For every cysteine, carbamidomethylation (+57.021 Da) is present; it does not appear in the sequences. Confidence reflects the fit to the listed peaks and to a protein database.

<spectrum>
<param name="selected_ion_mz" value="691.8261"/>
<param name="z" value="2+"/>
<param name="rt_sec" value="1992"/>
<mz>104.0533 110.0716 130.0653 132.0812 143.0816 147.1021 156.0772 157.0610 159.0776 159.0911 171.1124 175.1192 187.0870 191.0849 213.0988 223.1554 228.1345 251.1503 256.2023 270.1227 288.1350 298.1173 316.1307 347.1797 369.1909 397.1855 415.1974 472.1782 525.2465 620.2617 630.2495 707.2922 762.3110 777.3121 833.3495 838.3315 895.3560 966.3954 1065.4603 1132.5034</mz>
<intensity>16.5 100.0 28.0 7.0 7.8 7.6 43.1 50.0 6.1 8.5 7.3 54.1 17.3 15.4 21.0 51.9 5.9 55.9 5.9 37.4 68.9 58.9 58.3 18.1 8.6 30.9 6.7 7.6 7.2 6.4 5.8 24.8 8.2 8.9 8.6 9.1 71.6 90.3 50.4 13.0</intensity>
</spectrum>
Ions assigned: 156.0772 = y1; 213.0988 = y2; 472.1782 = y5; 630.2495 = y7; 777.3121 = y8; 1132.5034 = y12; 251.1503 = b2; 347.1797 = b3-H2O; 223.1554 = a2; 110.0716 = Imm-H
Top hit: HLNAGIFGTGSDGH, probability 90%
Theoretical neutral mass: 1381.6375 Da
Precursor mass error: +0.1 ppm
Explained intensity: 29%
Stretches of unproven order: H1-L2, N3-I6, G8-T9, G10-D12

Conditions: The sample under study is from Oryza sativa. Sample details: material: etiolated seedlings; treatment: ethylene; dose: 10 μL/L; time: 8 h ethylene, 2-day-old seedlings; extract: GFP-Trap immunoprecipitation. Proteolysis: trypsin. Data acquired on Q Exactive.